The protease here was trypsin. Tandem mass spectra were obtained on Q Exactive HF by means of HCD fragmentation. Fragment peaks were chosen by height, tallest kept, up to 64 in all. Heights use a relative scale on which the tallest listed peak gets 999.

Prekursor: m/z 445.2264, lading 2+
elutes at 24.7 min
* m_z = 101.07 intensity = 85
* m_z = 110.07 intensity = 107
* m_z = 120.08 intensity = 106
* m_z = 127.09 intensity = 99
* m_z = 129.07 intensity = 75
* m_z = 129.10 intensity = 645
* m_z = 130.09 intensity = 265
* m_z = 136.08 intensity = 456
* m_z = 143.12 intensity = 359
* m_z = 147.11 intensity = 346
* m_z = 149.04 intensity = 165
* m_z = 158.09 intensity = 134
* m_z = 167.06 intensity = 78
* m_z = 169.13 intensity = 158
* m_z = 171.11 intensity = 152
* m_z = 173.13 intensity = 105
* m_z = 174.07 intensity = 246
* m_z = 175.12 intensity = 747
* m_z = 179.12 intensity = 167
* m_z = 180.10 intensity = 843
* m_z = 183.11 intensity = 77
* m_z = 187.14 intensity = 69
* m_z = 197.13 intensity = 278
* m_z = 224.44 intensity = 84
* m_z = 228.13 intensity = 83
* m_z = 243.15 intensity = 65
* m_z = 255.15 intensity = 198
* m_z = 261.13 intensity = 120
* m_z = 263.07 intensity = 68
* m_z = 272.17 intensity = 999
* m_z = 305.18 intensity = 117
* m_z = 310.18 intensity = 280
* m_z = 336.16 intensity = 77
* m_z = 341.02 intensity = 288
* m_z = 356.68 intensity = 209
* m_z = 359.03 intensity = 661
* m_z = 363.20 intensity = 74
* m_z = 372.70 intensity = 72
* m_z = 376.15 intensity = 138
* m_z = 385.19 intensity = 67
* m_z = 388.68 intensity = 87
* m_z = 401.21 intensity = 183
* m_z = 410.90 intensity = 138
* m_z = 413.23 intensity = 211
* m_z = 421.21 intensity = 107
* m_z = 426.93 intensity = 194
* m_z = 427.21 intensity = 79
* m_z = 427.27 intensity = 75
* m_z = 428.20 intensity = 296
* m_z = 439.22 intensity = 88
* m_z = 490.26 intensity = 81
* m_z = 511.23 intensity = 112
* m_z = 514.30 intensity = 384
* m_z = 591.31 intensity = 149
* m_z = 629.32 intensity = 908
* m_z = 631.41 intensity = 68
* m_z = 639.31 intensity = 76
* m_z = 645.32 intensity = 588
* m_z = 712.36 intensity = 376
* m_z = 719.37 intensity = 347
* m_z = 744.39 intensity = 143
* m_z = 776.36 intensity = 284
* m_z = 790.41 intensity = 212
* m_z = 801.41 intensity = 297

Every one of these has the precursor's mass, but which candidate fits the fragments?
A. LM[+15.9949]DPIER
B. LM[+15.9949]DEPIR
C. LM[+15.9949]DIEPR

Answer: C, LM[+15.9949]DIEPR. b and y ions matched: 7 for A, 7 for B and 9 for C.

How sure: 99%
Peak assignments:
158.09 y1-NH3
175.12 y1
197.13 b2-CH4SO
255.15 y2-NH3
261.13 b2
272.17 y2
356.68 y6-CH4SO(2+)
376.15 b3
388.68 y6(2+)
401.21 y3
413.23 precursor-CH4SO(2+)
514.30 y4
629.32 y5
712.36 y6-CH4SO
776.36 y6